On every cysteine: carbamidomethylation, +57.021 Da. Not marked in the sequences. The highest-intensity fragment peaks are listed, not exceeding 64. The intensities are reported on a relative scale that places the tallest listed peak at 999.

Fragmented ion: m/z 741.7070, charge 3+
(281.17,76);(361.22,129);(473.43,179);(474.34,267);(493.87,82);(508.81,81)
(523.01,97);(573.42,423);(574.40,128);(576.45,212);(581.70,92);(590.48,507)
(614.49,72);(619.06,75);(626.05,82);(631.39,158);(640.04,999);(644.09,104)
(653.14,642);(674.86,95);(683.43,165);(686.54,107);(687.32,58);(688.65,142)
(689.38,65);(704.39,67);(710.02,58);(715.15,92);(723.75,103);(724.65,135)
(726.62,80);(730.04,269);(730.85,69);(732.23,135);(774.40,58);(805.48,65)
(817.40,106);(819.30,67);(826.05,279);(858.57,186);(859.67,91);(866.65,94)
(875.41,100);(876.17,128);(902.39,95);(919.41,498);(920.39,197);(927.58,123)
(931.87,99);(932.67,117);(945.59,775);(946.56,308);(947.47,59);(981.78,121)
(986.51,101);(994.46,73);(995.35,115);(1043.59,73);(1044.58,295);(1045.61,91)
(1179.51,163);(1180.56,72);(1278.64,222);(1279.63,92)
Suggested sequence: QEGFNQTNPYVSN(deam)GIVIVSR, probability 95%
PTMs: deamidation on N13; Molecular formula: C97H151N27O33; Precursor error: +1.1 ppm; Bonds covered: 11 of 19; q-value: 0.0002
Peaks accounted for:
- y3+, 361.22
- y4+, 474.34
- y5+, 573.42
- y6+, 686.54
- y8+, 858.57
- y9+, 945.59
- y9++, 473.43
- y10+, 1044.58
- y10++, 523.01
- y12++, 653.14
- y13++, 710.02
- b6+, 704.39
- b7+, 805.48
- b8+, 919.41
- b10+, 1179.51
- b10++, 590.48
- b11+, 1278.64
- b11++, 640.04
- b12++, 683.43
- b15++, 826.05
- b16++, 875.41
- b17++, 931.87
- b18++, 981.78
- y7-NH3+, 726.62
- y9-H2O+, 927.58
- y12-H2O++, 644.09
- b8-NH3+, 902.39
- b16-H2O++, 866.65
- y5+ M+1, 574.40
- y8+ M+1, 859.67
- b8+ M+1, 920.39
- y9+ M+1, 946.56
- y10+ M+1, 1045.61
- b10+ M+1, 1180.56
- b11+ M+1, 1279.63

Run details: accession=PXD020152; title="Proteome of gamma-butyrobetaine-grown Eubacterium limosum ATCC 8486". Sample from Eubacterium limosum. The sample: strain: ATCC 8486; genome: CP019962.1; material: cells; treatment: gamma-butyrobetaine as growth substrate; dose: 50 mM; medium: defined anaerobic low salt medium. For digestion, trypsin was used. The instrument in this experiment was Orbitrap Fusion. Expect fragment mass errors of up to 0.5 m/z.